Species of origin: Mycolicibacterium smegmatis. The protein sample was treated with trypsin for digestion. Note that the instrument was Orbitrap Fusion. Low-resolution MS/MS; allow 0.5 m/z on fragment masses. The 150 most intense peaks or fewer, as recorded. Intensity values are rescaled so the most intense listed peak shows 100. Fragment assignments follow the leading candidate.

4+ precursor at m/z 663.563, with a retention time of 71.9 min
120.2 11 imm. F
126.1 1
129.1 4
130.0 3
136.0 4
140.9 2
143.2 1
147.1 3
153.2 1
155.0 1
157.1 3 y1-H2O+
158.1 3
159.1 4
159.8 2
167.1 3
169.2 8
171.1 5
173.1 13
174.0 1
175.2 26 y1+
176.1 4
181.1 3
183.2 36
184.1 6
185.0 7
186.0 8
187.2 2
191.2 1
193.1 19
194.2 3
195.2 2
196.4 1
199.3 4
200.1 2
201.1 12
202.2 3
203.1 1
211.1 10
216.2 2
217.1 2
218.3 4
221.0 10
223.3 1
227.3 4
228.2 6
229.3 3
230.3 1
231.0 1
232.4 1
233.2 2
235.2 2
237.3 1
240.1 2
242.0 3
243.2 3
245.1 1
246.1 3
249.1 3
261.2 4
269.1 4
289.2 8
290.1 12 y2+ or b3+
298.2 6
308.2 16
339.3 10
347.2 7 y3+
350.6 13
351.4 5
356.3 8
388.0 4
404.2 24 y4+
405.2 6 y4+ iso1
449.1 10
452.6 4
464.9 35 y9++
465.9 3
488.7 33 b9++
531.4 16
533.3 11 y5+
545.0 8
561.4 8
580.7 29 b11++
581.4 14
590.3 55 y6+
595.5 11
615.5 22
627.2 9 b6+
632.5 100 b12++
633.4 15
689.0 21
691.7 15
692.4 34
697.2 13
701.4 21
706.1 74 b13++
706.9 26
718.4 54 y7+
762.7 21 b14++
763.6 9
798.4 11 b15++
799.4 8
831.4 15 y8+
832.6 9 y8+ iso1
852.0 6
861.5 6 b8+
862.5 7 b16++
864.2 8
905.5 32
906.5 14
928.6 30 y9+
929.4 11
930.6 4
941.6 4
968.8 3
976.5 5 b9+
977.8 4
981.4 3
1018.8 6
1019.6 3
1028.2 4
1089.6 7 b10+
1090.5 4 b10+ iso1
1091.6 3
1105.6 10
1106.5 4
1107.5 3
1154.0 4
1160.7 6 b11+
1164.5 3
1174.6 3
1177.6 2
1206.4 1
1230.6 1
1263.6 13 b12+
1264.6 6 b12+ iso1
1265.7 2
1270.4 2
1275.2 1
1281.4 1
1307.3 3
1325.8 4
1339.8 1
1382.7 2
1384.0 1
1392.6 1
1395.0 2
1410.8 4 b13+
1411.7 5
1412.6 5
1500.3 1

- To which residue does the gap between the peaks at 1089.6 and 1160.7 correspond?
  A residue mass of 71.0, that of alanine (A), matches the observed gap of 71.1.

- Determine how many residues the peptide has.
  Residue count: 25.

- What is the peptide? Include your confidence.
  AAFEAHPHDIACFIAEPIQGEGGDR
Certainty: secure, 99%

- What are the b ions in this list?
  b6, b8, b9, b10, b11, b12, b13, b14, b15 and b16.

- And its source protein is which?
  L-lysine-epsilon aminotransferase (lat, I7FH82), residues 229 to 253.